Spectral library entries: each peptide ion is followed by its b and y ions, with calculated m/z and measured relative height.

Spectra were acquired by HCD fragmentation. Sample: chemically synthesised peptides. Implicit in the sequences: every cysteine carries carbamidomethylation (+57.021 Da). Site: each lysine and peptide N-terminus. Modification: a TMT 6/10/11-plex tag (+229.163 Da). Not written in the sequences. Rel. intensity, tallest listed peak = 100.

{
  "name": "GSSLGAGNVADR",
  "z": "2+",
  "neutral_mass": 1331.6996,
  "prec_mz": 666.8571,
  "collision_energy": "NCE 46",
  "msms": [[175.119,100.0,"y_1"],[287.192,13.0,"b_1"],[290.146,6.0,"y_2"],[361.183,7.0,"y_3"],[374.224,17.0,"b_2"],[460.251,7.0,"y_4"],[461.256,34.0,"b_3"],[574.340,18.0,"b_4"],[631.361,47.0,"b_5"],[702.398,18.0,"b_6"],[759.420,32.0,"b_7"],[872.458,5.0,"y_9"],[873.463,32.0,"b_8"],[959.490,3.0,"y_10"],[972.531,2.0,"b_9"],[1046.522,2.0,"y_11"]]
}

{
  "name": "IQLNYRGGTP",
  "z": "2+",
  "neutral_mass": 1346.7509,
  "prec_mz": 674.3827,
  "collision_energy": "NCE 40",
  "msms": [[116.071,87.0,"y_1"],[217.118,16.0,"y_2"],[343.254,94.0,"b_1"],[471.313,99.0,"b_2"],[487.262,13.0,"y_5"],[509.306,33.0,"b_6^2+"],[537.817,11.0,"b_7^2+"],[566.327,8.0,"b_8^2+"],[584.397,47.0,"b_3"],[616.851,15.0,"b_9^2+"],[650.326,14.0,"y_6"],[698.440,100.0,"b_4"],[764.369,23.0,"y_7"],[861.503,31.0,"b_5"],[877.453,24.0,"y_8"],[1005.511,54.0,"y_9"]]
}

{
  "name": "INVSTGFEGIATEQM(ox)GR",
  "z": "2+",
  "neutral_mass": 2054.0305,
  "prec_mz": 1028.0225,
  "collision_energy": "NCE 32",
  "msms": [[175.119,16.7,"y_1"],[232.140,16.7,"y_2"],[343.254,100.0,"b_1"],[457.297,75.0,"b_2"],[507.234,16.7,"y_4"],[556.366,83.3,"b_3"],[643.398,41.7,"b_4"],[744.445,25.0,"b_5"],[801.467,16.7,"b_6"],[808.362,8.3,"y_7"],[948.535,16.7,"b_7"],[978.467,25.0,"y_9"],[1077.578,41.7,"b_8"],[1134.599,16.7,"b_9"],[1311.600,8.3,"y_12"],[1318.720,8.3,"b_11"],[1499.679,16.7,"y_14"],[1548.811,8.3,"b_13"]]
}

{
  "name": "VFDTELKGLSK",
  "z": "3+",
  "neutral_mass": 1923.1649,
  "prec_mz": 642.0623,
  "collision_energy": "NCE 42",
  "msms": [[329.239,100.0,"b_1"],[376.276,41.0,"y_1"],[463.308,52.4,"y_2"],[476.307,22.9,"b_2"],[495.839,14.8,"y_5^2+"],[552.381,22.9,"y_6^2+"],[576.392,14.8,"y_3"],[591.334,73.8,"b_3"],[616.903,4.9,"y_7^2+"],[633.413,75.4,"y_4"],[646.387,11.5,"b_7^2+"],[667.426,31.2,"y_8^2+"],[674.897,9.8,"b_8^2+"],[692.382,13.1,"b_4"],[724.940,4.9,"y_9^2+"],[731.440,3.3,"b_9^2+"],[774.956,3.3,"b_10^2+"],[798.474,14.8,"y_10^2+"],[821.424,31.2,"b_5"],[934.508,13.1,"b_6"],[990.671,6.6,"y_5"],[1103.755,1.6,"y_6"],[1232.798,1.6,"y_7"],[1291.766,4.9,"b_7"],[1595.941,3.3,"y_10"]]
}

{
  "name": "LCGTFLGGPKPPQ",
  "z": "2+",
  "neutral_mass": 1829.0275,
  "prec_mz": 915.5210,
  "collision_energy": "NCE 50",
  "msms": [[147.076,30.0,"y_1"],[244.129,100.0,"y_2"],[341.182,30.0,"y_3"],[343.254,40.0,"b_1"],[503.285,22.0,"b_2"],[560.306,21.0,"b_3"],[661.354,32.0,"b_4"],[808.422,14.0,"b_5"],[921.507,4.0,"b_6"],[978.528,5.0,"b_7"],[1035.549,2.0,"b_8"]]
}

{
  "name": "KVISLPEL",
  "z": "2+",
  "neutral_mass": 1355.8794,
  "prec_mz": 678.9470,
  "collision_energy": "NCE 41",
  "msms": [[132.102,3.0,"y_1"],[261.145,4.0,"y_2"],[358.197,22.0,"y_3"],[443.810,100.0,"b_4^2+"],[500.352,18.0,"b_5^2+"],[548.878,1.0,"b_6^2+"],[587.428,34.0,"b_1"],[613.400,3.0,"b_7^2+"],[686.497,22.0,"b_2"],[799.581,17.0,"b_3"],[886.613,21.0,"b_4"],[999.697,3.0,"b_5"]]
}

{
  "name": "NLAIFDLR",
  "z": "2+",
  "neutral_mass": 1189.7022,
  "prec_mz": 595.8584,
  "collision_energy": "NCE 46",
  "msms": [[175.119,49.0,"y_1"],[288.203,100.0,"y_2"],[344.213,38.0,"b_1"],[403.230,2.0,"y_3"],[457.297,32.0,"b_2"],[528.334,45.0,"b_3"],[550.298,1.0,"y_4"],[641.418,12.0,"b_4"],[663.382,1.0,"y_5"],[734.420,2.0,"y_6"],[788.487,2.0,"b_5"],[847.504,2.0,"y_7"],[903.514,5.0,"b_6"]]
}

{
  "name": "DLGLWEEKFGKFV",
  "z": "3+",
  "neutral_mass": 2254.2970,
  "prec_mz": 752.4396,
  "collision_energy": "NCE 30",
  "msms": [[345.197,100.0,"b_1"],[458.281,24.6,"b_2"],[515.303,24.6,"b_3"],[592.384,45.6,"y_6^2+"],[628.387,24.6,"b_4"],[656.905,45.6,"y_7^2+"],[679.434,33.3,"y_4"],[715.408,42.1,"b_8^2+"],[721.426,17.5,"y_8^2+"],[788.942,35.1,"b_9^2+"],[814.466,36.8,"b_5"],[826.502,24.6,"y_5"],[899.519,22.8,"y_11^2+"],[943.509,17.5,"b_6"],[956.061,33.3,"y_12^2+"]]
}

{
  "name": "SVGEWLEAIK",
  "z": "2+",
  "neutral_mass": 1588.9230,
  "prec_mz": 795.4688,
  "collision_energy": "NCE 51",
  "msms": [[317.202,100.0,"b_1"],[376.276,36.0,"y_1"],[416.271,30.0,"b_2"],[473.292,39.0,"b_3"],[489.360,10.0,"y_2"],[560.397,7.0,"y_3"],[602.335,78.0,"b_4"],[689.440,3.0,"y_4"],[788.414,18.0,"b_5"],[802.524,1.0,"y_5"],[901.498,6.0,"b_6"],[1030.541,3.0,"b_7"]]
}

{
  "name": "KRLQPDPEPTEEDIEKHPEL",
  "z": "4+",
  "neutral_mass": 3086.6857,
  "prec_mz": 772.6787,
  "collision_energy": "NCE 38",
  "msms": [[261.145,2.0,"y_2"],[294.218,1.0,"b_1^2+"],[358.197,20.0,"y_3"],[399.589,4.0,"b_6^3+"],[426.761,1.0,"y_5^2+"],[474.954,4.0,"b_8^3+"],[491.282,2.0,"y_6^2+"],[492.840,4.0,"b_4^2+"],[495.256,3.0,"y_4"],[507.305,2.0,"b_9^3+"],[540.987,2.0,"b_10^3+"],[547.824,5.0,"y_7^2+"],[584.002,1.0,"b_11^3+"],[587.428,3.0,"b_1"],[598.879,100.0,"b_6^2+"],[605.337,1.0,"y_8^2+"],[627.016,1.0,"b_12^3+"],[665.358,5.0,"b_13^3+"],[711.927,20.0,"b_8^2+"],[810.977,2.0,"b_10^2+"],[833.430,3.0,"y_12^2+"],[852.514,4.0,"y_5"],[865.153,13.0,"b_16^3+"],[875.499,3.0,"b_11^2+"],[910.839,6.0,"b_17^3+"],[940.020,1.0,"b_12^2+"],[946.478,2.0,"y_14^2+"],[981.557,3.0,"y_6"],[997.533,13.0,"b_13^2+"],[1118.597,2.0,"b_15^2+"],[1196.752,5.0,"b_6"],[1209.668,1.0,"y_8"]]
}

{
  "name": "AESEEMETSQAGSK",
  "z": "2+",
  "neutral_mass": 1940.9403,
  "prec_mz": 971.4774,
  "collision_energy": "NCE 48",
  "msms": [[301.207,100.0,"b_1"],[376.276,41.0,"y_1"],[430.250,97.0,"b_2"],[463.308,23.0,"y_2"],[517.282,45.0,"b_3"],[520.329,31.0,"y_3"],[591.366,22.0,"y_4"],[646.325,64.0,"b_4"],[719.425,2.0,"y_5"],[775.367,72.0,"b_5"],[806.457,4.0,"y_6"],[906.408,17.0,"b_6"],[1035.450,14.0,"b_7"],[1136.498,4.0,"b_8"],[1223.530,1.0,"b_9"]]
}

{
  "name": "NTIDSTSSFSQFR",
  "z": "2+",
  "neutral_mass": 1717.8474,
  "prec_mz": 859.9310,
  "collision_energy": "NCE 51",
  "msms": [[175.119,70.0,"y_1"],[322.187,12.0,"y_2"],[344.213,100.0,"b_1"],[445.261,74.0,"b_2"],[450.246,3.0,"y_3"],[537.278,5.0,"y_4"],[558.345,23.0,"b_3"],[673.372,71.0,"b_4"],[684.346,3.0,"y_5"],[760.404,16.0,"b_5"],[771.378,2.0,"y_6"],[858.410,3.0,"y_7"],[861.452,5.0,"b_6"],[948.484,3.0,"b_7"],[1046.490,2.0,"y_9"]]
}

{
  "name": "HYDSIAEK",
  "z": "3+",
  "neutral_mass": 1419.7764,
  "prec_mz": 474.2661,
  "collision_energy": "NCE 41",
  "msms": [[184.118,8.0,"b_1^2+"],[265.650,63.0,"b_2^2+"],[323.163,58.0,"b_3^2+"],[366.679,42.0,"b_4^2+"],[376.276,100.0,"y_1"],[505.318,46.0,"y_2"],[576.355,70.0,"y_3"],[645.319,9.0,"b_3"],[689.440,12.0,"y_4"],[776.472,16.0,"y_5"]]
}